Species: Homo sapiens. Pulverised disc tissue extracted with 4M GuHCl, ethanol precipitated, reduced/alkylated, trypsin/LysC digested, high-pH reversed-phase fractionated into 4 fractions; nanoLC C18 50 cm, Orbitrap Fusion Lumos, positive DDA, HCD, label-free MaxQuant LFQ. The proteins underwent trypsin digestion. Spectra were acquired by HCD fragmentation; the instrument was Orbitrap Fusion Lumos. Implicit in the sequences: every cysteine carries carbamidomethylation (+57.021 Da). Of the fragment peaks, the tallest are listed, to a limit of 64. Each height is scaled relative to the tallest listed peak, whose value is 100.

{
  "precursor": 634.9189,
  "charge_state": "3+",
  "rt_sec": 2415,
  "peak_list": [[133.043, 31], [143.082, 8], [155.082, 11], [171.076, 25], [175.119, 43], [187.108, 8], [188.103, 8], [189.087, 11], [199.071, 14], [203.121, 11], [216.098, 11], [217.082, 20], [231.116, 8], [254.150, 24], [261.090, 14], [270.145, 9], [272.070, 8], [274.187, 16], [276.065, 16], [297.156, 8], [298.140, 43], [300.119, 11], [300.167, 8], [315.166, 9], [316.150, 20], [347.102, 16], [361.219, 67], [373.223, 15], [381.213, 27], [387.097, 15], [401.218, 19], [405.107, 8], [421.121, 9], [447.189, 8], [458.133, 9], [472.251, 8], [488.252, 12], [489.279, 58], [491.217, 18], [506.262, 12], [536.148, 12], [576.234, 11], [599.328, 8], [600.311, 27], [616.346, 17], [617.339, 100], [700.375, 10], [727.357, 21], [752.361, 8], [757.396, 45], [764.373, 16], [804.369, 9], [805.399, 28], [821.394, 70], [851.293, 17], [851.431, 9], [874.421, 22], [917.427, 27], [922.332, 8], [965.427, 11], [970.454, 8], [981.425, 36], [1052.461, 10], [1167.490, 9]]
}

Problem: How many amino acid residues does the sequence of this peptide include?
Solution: Number of residues: 16.

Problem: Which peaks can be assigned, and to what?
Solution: [(175.119, "y1+"), (274.187, "y2+"), (361.219, "y3+"), (489.279, "y4+"), (617.339, "y5+"), (764.373, "y6+"), (821.394, "y7+"), (981.425, "y8+"), (491.217, "y8++"), (1052.461, "y9+"), (1167.490, "y10+"), (217.082, "b2+"), (316.150, "b3+"), (447.189, "b4+"), (576.234, "b5+"), (851.293, "b7+"), (922.332, "b8+"), (472.251, "y4-NH3+"), (599.328, "y5-H2O+"), (600.311, "y5-NH3+"), (300.167, "y5-H2O++"), (700.375, "y6-CH4SO+"), (757.396, "y7-CH4SO+"), (804.369, "y7-NH3+"), (917.427, "y8-CH4SO+"), (199.071, "b2-H2O+"), (298.140, "b3-H2O+"), (189.087, "a2+"), (187.108, "int(SV)"), (188.103, "int(QS-CO)"), (203.121, "int(VM-CO)"), (216.098, "int(QS)"), (231.116, "int(VM)"), (261.090, "int(ME)"), (276.065, "int(CD)"), (297.156, "int(QSV-H2O)"), (315.166, "int(QSV)"), (347.102, "int(CDA)"), (387.097, "int(ECD-H2O)"), (405.107, "int(ECD)"), (421.121, "int(MEC)"), (536.148, "int(MECD)"), (133.043, "imm C(cam)")]

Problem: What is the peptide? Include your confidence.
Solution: N(deam)TVMECDACGM(ox)QQSVR - 98%